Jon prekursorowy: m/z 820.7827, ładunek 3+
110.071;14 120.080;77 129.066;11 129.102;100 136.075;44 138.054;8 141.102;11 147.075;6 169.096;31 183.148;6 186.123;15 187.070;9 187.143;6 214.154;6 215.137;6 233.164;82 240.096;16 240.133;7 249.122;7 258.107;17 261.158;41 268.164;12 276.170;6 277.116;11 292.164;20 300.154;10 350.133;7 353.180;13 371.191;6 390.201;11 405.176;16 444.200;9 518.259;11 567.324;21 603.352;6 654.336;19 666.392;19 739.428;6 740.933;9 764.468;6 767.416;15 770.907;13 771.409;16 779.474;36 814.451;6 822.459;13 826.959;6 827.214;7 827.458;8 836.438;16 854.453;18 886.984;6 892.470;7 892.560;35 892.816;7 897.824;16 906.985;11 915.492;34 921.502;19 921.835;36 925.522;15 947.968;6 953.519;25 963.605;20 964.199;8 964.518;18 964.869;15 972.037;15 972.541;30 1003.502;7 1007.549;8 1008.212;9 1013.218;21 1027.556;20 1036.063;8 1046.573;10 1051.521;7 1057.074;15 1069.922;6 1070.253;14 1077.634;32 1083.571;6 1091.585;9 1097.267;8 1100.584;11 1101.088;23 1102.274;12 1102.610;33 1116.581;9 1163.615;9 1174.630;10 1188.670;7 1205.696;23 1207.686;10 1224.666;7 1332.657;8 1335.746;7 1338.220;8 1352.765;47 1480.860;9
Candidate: LFEQLGEYKFQNALLVRYTK
Chance of being right: 0.99
Other candidates: none in contention
Chemical formula: C116H178N28O31
Monoisotopic mass: 2459.3213 Da
Mass error: +2.0 ppm
Intensity explained: 59%
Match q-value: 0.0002
Order taken from the database: L1-F2, R17-K20
Peak identities:
120.080	immonium F
129.102	y(1)-H2O
136.075	immonium Y
187.070	internal GE
233.164	a(2)
240.096	internal EQ-H2O
249.122	internal FE-CO
258.107	internal EQ
261.158	b(2)
276.170	internal KF
277.116	internal FE
292.164	internal YK
300.154	internal LGE
350.133	internal GEY
353.180	internal EQL-H2O
371.191	internal EQL
390.201	b(3)
405.176	internal FEQ
518.259	b(4)
567.324	y(4)
603.352	y(10)++
666.392	y(5)
740.933	y(12)++
779.474	y(6)
822.459	y(13)++
886.984	y(14)++
892.560	y(7)
906.985	y(15)-NH3++
915.492	y(15)++
963.605	y(8)
972.037	y(16)++
972.541	y(16)++ isotope
1027.556	y(17)-NH3++
1036.063	y(17)++
1077.634	y(9)
1091.585	y(18)-H2O++
1100.584	y(18)++
1101.088	y(18)++ isotope
1188.670	y(10)-NH3
1205.696	y(10)
1335.746	y(11)-NH3
1352.765	y(11)
1480.860	y(12)

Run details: Species sampled: Homo sapiens. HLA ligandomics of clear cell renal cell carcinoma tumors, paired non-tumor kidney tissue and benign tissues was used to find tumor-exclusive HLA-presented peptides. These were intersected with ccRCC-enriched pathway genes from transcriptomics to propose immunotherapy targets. Sample details: material: tumor tissue; clinical group: clear cell renal cell carcinoma; extract: HLA class II peptides (Tü39 and L243 immunoprecipitation). The samples were not digested with a protease. Fragment spectra were generated by HCD and measured on LTQ Orbitrap.